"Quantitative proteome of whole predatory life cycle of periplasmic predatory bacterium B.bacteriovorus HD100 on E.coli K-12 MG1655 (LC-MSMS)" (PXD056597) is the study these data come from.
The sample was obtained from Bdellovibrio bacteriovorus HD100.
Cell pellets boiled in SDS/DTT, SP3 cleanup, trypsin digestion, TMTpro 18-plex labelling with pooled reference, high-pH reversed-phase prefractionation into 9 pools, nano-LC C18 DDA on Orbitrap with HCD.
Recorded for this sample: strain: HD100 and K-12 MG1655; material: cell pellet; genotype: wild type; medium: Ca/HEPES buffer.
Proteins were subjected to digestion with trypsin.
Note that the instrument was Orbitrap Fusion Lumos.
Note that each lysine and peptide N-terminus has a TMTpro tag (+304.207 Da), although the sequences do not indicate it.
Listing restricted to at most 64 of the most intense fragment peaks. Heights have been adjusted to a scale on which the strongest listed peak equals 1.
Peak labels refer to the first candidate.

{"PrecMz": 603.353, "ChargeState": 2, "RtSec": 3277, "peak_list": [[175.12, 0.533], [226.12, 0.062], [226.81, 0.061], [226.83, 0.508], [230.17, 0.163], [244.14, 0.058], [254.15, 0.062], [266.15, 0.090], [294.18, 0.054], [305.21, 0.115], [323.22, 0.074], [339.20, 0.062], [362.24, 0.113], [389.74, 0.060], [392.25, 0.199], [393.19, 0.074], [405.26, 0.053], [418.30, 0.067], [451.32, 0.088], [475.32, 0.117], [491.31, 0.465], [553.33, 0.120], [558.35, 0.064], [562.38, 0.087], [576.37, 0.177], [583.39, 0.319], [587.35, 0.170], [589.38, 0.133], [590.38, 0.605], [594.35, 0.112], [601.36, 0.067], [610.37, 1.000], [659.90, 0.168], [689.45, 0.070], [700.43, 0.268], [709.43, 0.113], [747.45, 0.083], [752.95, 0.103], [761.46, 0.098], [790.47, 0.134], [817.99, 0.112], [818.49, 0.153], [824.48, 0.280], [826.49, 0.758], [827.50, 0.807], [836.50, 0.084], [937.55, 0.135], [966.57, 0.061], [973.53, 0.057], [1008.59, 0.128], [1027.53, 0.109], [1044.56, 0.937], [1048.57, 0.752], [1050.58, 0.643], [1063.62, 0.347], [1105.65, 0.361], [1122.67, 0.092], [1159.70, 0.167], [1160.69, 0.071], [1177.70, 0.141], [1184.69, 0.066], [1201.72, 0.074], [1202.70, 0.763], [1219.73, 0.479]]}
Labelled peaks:
- 175.12: y1
- 244.14: y2-H2O
- 305.21: tag ion
- 362.24: b1
- 393.19: y3
- 587.35: b3
- 594.35: p-H2O²⁺
- 700.43: b4
Putative peptide: GPQIIMSR
Match probability: 0.90
Alternatives: none
Theoretical neutral mass: 1204.6923 Da; Matched intensity: 10%; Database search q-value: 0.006; Protein match: Transcription termination/antitermination protein NusA (nusA, Q6MMS7); Location: 197-204; Taxon: Bdellovibrio bacteriovorus; Stretches of unproven order: P2-Q3, M6-S7